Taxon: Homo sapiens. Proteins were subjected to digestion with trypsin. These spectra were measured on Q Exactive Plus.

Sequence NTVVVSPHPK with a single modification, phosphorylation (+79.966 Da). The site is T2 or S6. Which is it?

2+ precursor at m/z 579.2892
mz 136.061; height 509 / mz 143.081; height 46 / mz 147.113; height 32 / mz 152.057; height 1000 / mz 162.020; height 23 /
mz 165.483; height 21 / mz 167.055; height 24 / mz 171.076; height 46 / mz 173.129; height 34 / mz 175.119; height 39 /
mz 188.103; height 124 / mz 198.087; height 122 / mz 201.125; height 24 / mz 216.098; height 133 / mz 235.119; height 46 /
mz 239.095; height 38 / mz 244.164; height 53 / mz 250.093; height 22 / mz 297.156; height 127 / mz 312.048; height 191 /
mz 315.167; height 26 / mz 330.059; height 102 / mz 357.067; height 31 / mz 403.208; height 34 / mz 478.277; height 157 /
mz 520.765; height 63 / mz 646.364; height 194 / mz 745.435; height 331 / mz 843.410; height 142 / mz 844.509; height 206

It sits on S6: NTVVVS[+79.9663]PHPK. S6 fits b2 at 216.098, b3 at 315.167 and y7 at 843.410; the alternative, T2, fails to.

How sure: 0.99
Ions assigned: 147.113: y1, 173.129: int TV-28, 188.103: a2, 198.087: b2-18, 201.125: int TV, 216.098: b2, 235.119: int PH, 244.164: y2, 297.156: b3-18, 315.167: b3, 478.277: y4, 646.364: y6-98, 745.435: y7-98, 843.410: y7, 844.509: y8-98